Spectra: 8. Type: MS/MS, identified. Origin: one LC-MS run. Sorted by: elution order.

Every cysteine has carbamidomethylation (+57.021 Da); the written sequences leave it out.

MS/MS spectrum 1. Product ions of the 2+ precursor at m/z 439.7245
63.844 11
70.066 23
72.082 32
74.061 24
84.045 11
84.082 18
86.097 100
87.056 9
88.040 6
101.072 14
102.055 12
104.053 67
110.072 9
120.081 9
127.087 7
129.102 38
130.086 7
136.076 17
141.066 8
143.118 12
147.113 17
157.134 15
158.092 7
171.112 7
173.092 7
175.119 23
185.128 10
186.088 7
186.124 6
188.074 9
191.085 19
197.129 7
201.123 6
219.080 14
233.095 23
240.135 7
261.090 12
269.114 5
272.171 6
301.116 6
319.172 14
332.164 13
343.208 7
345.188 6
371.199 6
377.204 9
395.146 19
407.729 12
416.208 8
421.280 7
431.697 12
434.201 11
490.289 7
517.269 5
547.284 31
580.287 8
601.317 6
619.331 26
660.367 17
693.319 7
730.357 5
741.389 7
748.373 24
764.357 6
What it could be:
1. M[Oxidation]AIIDSGR 0.99
What each peak is: 86.097 L/I immonium, 88.040 D immonium, 104.053 M immonium, 158.092 y(1)-NH3, 175.119 y(1), 191.085 a(2), 219.080 b(2), 319.172 y(3), 332.164 b(3), 434.201 y(4), 547.284 y(5), 660.367 y(6)

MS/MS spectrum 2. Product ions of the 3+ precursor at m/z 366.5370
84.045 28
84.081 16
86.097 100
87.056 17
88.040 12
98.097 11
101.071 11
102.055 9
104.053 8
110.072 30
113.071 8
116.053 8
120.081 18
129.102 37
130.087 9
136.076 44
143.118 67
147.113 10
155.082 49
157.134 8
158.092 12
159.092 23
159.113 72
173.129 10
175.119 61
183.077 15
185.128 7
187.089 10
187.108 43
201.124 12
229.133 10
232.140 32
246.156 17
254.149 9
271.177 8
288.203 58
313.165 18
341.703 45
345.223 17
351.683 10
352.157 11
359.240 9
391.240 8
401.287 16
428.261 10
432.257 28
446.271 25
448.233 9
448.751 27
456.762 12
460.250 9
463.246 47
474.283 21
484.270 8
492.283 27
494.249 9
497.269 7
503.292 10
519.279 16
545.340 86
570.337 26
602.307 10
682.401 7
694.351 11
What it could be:
1. NARPNAWLR 0.99
What each peak is: 86.097 L/I immonium, 87.056 a(1), 158.092 a(2), 159.092 W immonium, 175.119 y(1), 229.133 y(3)-NH3^2, 271.177 y(2)-NH3, 288.203 y(2), 456.762 y(7)^2, 474.283 y(3), 492.283 y(8)^2

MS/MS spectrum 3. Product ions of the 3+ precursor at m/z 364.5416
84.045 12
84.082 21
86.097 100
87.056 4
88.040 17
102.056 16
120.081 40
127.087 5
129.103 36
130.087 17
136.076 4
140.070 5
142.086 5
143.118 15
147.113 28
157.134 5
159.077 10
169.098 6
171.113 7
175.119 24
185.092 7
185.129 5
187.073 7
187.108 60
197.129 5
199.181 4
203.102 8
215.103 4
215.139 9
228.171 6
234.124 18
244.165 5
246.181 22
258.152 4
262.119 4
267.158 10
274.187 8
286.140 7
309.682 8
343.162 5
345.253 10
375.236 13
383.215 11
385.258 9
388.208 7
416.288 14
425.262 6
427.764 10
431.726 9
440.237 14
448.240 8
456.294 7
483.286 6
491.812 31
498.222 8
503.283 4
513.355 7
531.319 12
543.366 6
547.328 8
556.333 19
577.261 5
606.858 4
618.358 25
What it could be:
1. VKGEFDAVVK 0.99
What each peak is: 84.045 E-H2O immonium, 84.082 K-NH3 immonium, 88.040 D immonium, 102.056 E immonium, 120.081 F immonium, 129.103 y(1)-H2O, 130.087 y(1)-NH3, 147.113 y(1), 228.171 b(2), 246.181 y(2), 345.253 y(3), 416.288 y(4), 531.319 y(5)

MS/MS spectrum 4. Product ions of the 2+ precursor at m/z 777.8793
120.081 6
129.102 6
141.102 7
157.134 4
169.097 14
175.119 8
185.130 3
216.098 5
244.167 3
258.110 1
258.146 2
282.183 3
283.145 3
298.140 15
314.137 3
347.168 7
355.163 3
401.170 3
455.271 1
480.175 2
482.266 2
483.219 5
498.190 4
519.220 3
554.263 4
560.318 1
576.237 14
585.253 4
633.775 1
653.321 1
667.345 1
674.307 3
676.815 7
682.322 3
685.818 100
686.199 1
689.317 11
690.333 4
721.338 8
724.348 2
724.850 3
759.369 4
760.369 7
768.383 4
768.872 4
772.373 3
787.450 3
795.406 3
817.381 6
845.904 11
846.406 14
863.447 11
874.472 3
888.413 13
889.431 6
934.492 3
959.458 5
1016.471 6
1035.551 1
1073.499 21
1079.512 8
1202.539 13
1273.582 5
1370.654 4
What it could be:
1. LAPAEGGAAQLGGDGDR 0.99
What each peak is: 141.102 int AP-CO, 157.134 a(2), 169.097 int AP, 175.119 y(1), 185.130 b(2), 258.110 int AEG, 282.183 b(3), 298.140 int PAE, 347.168 y(3), 355.163 int PAEG, 482.266 b(5), 483.219 int PAEGGA, 519.220 y(5), 576.237 y(6), 667.345 b(8), 676.815 y(15)-H2O^2, 685.818 y(15)^2, 689.317 y(7), 721.338 y(16)^2, 768.872 p-H2O^2, 817.381 y(8), 888.413 y(9), 959.458 y(10), 1016.471 y(11), 1073.499 y(12), 1202.539 y(13), 1273.582 y(14), 1370.654 y(15)

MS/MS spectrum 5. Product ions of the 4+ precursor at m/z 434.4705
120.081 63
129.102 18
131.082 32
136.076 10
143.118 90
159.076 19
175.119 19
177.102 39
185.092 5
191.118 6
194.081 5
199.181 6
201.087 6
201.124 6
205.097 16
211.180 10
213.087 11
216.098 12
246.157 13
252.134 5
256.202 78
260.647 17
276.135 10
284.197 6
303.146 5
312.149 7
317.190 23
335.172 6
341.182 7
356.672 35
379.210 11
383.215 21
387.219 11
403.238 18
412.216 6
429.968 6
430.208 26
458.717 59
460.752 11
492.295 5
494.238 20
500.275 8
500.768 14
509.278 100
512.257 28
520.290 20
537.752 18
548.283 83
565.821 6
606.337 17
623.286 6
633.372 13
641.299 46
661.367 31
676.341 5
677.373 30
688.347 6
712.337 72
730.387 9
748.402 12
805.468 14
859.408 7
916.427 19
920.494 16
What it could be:
1. YRDLLSAGFAEEHAR 0.99
What each peak is: 120.081 F immonium, 131.082 int SA-CO, 136.076 Y immonium, 159.076 int SA, 175.119 y(1), 177.102 int GF-CO, 201.087 int AE, 201.124 int LS, 205.097 int GF, 216.098 int SAG, 246.157 y(2), 276.135 int AGF, 303.146 b(2)-NH3, 312.149 y(5)-H2O^2, 356.672 y(6)^2, 383.215 y(3), 429.968 p-H2O^4, 430.208 y(7)^2, 458.717 y(8)^2, 494.238 y(9)^2, 512.257 y(4), 520.290 a(4), 537.752 y(10)^2, 548.283 b(4), 623.286 y(5)-H2O, 633.372 a(5), 641.299 y(5), 661.367 b(5), 712.337 y(6), 730.387 b(6)-H2O, 748.402 b(6), 859.408 y(7), 916.427 y(8)

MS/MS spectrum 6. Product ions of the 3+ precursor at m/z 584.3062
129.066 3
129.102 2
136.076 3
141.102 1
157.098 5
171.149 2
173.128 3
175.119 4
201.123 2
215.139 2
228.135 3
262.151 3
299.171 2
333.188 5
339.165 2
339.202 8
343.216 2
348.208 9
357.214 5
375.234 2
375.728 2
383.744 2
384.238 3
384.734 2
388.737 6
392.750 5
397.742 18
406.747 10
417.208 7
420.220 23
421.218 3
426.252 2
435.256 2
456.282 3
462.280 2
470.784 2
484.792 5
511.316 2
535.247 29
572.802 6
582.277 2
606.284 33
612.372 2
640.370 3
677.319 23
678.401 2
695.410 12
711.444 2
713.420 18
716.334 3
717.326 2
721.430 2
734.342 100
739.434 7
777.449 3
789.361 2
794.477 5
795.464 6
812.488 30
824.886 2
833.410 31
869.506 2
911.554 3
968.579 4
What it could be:
1. [Acetyl]-M[Oxidation]KSVITTVVGAADSASR 0.90
2. M[Oxidation]K[Acetyl]SVITTVVGAADSASR 0.10
The doubt is over which residue is modified.
What each peak is, taking the likeliest candidate: 129.066 int GA, 129.102 int VG-CO, 157.098 int VG, 173.128 int TV-CO, 175.119 y(1), 201.123 int TV, 215.139 int IT, 228.135 int VGA, 262.151 y(2), 299.171 int VGAA, 333.188 y(3), 339.165 y(7)^2, 357.214 int TVVG, 417.208 y(9)^2, 420.220 y(4), 535.247 y(5), 606.284 y(6), 677.319 y(7), 716.334 y(8)-H2O, 734.342 y(8), 833.410 y(9)

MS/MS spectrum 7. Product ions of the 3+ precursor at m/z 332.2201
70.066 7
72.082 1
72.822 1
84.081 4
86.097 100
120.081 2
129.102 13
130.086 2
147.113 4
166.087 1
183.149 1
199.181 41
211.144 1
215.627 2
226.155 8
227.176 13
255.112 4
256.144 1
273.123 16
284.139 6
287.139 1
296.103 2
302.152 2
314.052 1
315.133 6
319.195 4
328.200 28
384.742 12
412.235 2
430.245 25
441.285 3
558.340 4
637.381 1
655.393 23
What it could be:
1. LLLPKPWK 0.99
What each peak is: 70.066 P immonium, 84.081 K-NH3 immonium, 86.097 L/I immonium, 129.102 y(1)-H2O, 130.086 y(1)-NH3, 147.113 y(1), 183.149 int LP-CO, 199.181 a(2), 211.144 int LP, 215.627 y(3)^2, 226.155 int PK, 227.176 b(2), 256.144 int PW-CO, 284.139 int PW, 328.200 y(5)^2, 384.742 y(6)^2, 412.235 y(3)-H2O, 430.245 y(3), 441.285 y(7)^2, 558.340 y(4), 655.393 y(5)

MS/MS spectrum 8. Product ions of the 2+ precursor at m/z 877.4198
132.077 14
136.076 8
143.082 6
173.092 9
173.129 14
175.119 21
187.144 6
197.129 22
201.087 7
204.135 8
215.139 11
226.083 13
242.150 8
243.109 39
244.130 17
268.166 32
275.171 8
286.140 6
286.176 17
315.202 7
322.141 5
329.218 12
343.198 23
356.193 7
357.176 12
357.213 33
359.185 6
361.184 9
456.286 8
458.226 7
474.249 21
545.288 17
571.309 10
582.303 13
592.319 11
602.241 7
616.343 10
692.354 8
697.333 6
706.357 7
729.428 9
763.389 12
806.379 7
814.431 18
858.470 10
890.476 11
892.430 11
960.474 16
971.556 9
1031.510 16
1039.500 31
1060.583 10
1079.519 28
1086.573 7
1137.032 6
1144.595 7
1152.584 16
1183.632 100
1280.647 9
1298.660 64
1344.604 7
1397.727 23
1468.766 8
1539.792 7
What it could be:
1. MANETM[Oxidation]GIALGMIETR 0.85
2. M[Oxidation]ANETMGIALGMIETR 0.05
The doubt is over which residue is modified.
What each peak is, taking the likeliest candidate: 175.119 y(1), 706.357 y(6), 890.476 y(8), 1060.583 y(10)
Probable second peptide in the scan: ITAAVDPDLELAAIADR/2 at m/z 877.47, with 215.139 b(2), 286.176 b(3), 357.213 b(4), 361.184 y(3), 571.309 b(6), 616.343 y(6), 729.428 y(7), 858.470 y(8), 971.556 y(9), 1086.573 y(10), 1183.632 y(11), 1298.660 y(12), 1397.727 y(13), 1468.766 y(14), 1539.792 y(15)

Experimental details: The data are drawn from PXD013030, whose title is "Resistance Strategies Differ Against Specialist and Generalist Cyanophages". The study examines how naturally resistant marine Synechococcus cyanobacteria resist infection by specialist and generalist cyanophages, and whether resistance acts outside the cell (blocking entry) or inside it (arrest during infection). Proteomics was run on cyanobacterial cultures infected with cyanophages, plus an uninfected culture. Protease: trypsin. Fragmentation by HCD; spectra measured on Q Exactive.